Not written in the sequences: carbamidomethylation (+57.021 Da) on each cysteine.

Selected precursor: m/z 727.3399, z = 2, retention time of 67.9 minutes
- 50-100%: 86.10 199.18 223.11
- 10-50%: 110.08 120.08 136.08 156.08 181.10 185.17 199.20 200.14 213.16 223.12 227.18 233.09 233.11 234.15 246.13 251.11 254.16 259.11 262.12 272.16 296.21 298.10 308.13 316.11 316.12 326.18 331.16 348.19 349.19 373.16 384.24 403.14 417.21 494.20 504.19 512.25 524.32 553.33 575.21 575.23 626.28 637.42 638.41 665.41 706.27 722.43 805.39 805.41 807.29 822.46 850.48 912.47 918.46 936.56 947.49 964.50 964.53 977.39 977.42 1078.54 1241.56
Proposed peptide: LLSYGLTMATSCH, probability 99%
Modifications: only the fixed ones; Elemental formula: C62H100N16O20S2; Monoisotopic mass: 1452.6741 Da; Share of listed intensity explained: 27%; Bonds covered: 9 of 12; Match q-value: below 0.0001; Source protein: Biotin synthase (bioB, O25956); Organism: Helicobacter pylori; Observed mass: 1452.665 Da
Peak identities: a2 (199.18), y2-H2O (298.10), y1 (156.08), y3 (403.14), b2 (227.18), int(SYG) (308.13), y2 (316.11), y4 (504.19), y7 (807.29), y9 (977.42), b3-H2O (296.21), y5 (575.23), y6 (706.27)

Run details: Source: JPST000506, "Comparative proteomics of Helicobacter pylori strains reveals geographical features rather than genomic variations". Recorded for this sample: organism: Helicobacter pylori. The peptides result from digestion with trypsin.